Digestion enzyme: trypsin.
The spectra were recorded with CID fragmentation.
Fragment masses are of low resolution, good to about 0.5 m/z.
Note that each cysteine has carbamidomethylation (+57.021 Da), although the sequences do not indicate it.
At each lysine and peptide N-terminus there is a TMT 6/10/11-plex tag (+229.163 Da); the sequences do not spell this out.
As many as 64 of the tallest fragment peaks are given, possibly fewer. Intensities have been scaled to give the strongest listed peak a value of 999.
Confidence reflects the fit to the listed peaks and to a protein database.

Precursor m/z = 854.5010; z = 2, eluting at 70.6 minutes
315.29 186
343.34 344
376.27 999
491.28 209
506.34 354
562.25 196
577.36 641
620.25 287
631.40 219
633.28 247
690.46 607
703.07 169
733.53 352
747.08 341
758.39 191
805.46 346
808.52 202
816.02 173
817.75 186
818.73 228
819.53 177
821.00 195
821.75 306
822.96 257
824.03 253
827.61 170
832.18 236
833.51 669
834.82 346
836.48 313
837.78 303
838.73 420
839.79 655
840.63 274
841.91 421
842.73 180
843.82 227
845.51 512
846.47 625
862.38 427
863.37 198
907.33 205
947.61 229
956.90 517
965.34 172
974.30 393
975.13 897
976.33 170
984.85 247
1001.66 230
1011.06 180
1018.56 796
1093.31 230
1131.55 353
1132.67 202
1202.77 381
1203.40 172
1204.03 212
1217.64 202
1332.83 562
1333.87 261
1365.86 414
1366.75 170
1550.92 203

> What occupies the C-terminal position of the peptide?
Lysine [K].

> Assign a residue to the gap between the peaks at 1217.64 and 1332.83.
A difference of 115.19 is observed; it matches aspartate (D), residue mass 115.03.

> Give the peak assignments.
y1 +K (376.27); y2 +D (491.28); y3 +E (620.25); y4 +L (733.53); y5 +I (846.47); y7 +GD (1018.56); y8 +I (1131.55); y9 +A (1202.77); y10 +Y (1365.86); b1 +I (343.34); b2 +Y (506.34); b3 +A (577.36); b4 +I (690.46); b6 +GD (862.38); b9 +ILE (1217.64); b10 +D (1332.83); a1 (315.29); a7 (947.61); precursor-H2O²⁺ (845.51); b6 isotope (863.37); y8 isotope (1132.67); b10 isotope (1333.87); y10 isotope (1366.75)

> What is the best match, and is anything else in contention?
IYAIGDILEDK [99%]

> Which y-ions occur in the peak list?
y1, y2, y3, y4, y5, y7, y8, y9 and y10.

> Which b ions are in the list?
b1, b2, b3, b4, b6, b9 and b10.